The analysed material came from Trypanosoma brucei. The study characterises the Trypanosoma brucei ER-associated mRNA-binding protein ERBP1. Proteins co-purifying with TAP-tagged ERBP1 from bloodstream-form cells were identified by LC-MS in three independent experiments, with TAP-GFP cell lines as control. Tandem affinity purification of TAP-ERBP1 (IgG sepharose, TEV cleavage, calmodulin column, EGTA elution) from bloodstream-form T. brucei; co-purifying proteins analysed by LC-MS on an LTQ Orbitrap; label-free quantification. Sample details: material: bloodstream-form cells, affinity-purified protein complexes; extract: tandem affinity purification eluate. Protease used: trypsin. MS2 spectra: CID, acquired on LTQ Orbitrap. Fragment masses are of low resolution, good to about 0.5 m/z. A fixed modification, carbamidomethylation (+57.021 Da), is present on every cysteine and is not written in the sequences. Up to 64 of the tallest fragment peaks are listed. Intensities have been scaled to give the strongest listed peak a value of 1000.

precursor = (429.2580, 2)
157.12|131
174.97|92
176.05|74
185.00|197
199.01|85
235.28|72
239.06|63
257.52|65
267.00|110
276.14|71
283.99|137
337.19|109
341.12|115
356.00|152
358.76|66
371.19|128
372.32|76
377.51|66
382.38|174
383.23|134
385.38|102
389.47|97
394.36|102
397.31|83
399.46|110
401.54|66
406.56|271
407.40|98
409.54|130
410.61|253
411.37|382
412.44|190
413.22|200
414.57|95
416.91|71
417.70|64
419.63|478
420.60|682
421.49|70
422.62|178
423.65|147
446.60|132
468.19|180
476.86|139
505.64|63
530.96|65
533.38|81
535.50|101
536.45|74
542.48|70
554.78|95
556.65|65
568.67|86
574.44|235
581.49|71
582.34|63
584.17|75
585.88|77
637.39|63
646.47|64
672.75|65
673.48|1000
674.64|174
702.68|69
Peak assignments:
y2 +EK 276.14
y3 +L 389.47
y5 +QG 574.44
y6 +V 673.48
a2 157.12
precursor-H2O 2+ 420.60
y6 13C 674.64
Best hit: AIVQGLEK, 0.95
Backbone bonds with an ion: 4 of 7
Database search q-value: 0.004
Observed mass: 856.501 Da
Residues the ladder does not order: A1-I2, Q4-G5, E7-K8